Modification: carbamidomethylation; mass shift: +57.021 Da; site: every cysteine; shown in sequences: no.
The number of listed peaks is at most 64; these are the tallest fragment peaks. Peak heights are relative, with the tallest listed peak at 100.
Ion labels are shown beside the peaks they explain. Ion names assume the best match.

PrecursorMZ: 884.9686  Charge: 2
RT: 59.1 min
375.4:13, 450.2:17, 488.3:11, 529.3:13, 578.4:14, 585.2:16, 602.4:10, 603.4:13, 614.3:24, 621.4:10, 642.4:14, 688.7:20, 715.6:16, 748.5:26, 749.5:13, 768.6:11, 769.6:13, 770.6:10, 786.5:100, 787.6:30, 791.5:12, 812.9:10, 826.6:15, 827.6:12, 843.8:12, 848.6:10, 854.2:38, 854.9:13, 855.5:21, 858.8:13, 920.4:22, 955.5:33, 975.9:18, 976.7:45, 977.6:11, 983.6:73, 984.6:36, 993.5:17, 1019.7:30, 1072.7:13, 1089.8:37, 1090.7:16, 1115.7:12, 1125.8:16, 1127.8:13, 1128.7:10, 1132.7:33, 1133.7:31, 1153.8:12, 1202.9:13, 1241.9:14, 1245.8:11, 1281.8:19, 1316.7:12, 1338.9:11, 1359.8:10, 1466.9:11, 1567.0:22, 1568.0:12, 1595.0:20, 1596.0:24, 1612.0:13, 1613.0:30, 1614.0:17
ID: no confident match
Measured neutral mass: 1767.923 Da

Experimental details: In terms of species, the sample is from Ovis aries. Conditions of this sample: strain: Ile-de-France; material: granulosa cells from preovulatory follicles; fraction: gel band 1. The protein sample was treated with trypsin for digestion. The experiment used LTQ Orbitrap Velos as its mass spectrometer. Expect fragment mass errors of up to 0.5 m/z.